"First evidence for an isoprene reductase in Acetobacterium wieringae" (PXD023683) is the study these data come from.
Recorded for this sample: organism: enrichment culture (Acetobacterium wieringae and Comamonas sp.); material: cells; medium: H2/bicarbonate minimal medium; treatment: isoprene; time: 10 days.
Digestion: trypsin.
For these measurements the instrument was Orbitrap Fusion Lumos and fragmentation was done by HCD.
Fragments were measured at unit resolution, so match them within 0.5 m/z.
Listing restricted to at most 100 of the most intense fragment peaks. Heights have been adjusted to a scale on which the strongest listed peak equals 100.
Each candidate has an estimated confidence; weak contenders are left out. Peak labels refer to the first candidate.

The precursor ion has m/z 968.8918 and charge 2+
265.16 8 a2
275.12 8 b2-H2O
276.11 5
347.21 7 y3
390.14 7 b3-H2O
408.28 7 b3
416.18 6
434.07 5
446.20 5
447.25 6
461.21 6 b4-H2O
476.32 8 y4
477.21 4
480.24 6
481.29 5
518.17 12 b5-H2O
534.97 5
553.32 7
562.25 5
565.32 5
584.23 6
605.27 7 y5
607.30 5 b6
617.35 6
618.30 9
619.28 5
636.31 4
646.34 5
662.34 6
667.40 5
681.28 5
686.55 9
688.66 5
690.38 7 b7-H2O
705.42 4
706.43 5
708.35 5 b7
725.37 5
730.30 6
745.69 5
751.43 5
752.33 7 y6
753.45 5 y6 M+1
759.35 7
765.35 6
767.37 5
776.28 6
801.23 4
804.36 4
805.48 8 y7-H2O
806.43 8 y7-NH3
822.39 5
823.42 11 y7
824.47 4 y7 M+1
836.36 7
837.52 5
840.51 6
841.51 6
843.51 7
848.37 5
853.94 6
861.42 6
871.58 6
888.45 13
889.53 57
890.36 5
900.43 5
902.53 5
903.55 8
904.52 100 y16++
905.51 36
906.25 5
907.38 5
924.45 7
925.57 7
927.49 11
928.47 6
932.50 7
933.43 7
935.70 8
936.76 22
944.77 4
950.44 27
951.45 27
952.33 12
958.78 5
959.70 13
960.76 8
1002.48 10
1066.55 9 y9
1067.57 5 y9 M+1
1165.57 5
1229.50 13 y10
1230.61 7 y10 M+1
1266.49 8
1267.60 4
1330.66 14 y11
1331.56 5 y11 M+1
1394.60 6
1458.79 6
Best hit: EYDAGATYNEAM(ox)EEAEK [confident, 99%]
PTMs: oxidation on M12; Chemical formula: C80H117N19O35S; Calculated mass: 1935.7680 Da; Mass error: +0.5 ppm; Matched intensity: 32%; Bond coverage: 10 of 16; Order not fixed by the main ion series: Y2-D3, A4-A6, N9-E10, A15-K17